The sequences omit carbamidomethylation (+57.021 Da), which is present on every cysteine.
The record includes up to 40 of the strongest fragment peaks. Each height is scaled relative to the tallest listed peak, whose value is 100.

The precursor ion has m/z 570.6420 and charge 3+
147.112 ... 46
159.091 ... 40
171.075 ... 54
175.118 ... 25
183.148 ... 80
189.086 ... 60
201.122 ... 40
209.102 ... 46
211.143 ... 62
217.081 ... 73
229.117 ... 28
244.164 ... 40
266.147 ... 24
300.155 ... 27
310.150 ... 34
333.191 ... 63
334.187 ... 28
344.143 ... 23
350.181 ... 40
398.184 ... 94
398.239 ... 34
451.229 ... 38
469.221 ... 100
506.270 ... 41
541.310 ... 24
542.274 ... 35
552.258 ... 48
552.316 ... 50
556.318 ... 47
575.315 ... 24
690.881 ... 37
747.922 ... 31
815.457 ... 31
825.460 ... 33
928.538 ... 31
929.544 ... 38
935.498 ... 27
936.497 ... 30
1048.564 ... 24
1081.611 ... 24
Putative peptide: TDLDAIKQHIEIWK (high)
Mods: none | Theoretical neutral mass: 1708.9148 Da | Share of listed intensity explained: 32% | Species: Flavobacterium johnsoniae | Precursor neutral mass: 1708.904 Da
What each peak is:
y1	147.112
y2	333.191
y4	575.315
y6	825.460
y8	1081.611
y8 2+	541.310
y11 2+	690.881
b2	217.081
y7-H2O	935.498
y7-NH3	936.497
a2	189.086
int LDA	300.155
int DLD	344.143
immonium W	159.091

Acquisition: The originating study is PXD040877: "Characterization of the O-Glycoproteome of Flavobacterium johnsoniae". Species of origin: Flavobacterium johnsoniae UW101. Conditions of this sample: strain: UW101; material: soluble fraction; extract: SDS-PAGE gel bands, trypsin digest. Digested with trypsin. These spectra were measured on Orbitrap Fusion Lumos.